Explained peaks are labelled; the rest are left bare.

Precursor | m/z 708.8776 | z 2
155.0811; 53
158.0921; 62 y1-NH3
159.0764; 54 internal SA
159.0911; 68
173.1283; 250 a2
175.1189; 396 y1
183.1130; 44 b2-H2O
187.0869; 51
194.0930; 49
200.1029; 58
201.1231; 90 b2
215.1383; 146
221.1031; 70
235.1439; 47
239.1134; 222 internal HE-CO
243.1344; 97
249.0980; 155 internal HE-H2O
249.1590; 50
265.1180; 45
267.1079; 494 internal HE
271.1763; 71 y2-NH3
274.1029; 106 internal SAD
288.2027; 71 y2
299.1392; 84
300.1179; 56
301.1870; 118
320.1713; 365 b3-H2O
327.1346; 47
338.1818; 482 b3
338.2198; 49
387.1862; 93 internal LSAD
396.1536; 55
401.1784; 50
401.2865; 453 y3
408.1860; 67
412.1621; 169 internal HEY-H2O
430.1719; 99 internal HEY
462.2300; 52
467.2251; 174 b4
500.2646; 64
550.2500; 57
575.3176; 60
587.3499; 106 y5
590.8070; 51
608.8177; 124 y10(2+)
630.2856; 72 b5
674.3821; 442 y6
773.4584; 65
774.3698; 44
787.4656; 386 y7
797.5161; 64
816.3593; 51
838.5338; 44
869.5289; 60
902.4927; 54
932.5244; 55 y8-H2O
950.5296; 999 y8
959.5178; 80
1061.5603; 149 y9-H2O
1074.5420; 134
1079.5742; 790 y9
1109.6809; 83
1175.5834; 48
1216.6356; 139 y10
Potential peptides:
1. SIHEYLSADLLR	secure
Molecular formula: C63H101N17O20; Calculated monoisotopic mass: 1415.7409 Da; Cleavages seen: 9 of 11; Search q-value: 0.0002; Observed mass: 1415.741 Da; Order not shown by the fragments: S1-I2, A8-D9

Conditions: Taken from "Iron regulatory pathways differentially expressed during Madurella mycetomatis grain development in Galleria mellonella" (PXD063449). The material is from Madurella mycetomatis. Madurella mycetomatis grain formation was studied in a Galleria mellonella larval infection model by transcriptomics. Conditions of this sample: strain: MM55; material: mycelia; treatment: iron limitation; time: 7 days; medium: iron-deplete yeast nitrogen base with glucose and glutamine, pH 6.5; extract: SDS lysate, FASP tryptic digest. Digest: trypsin. The peptide ions were fragmented by HCD; the mass spectrometer was Q Exactive.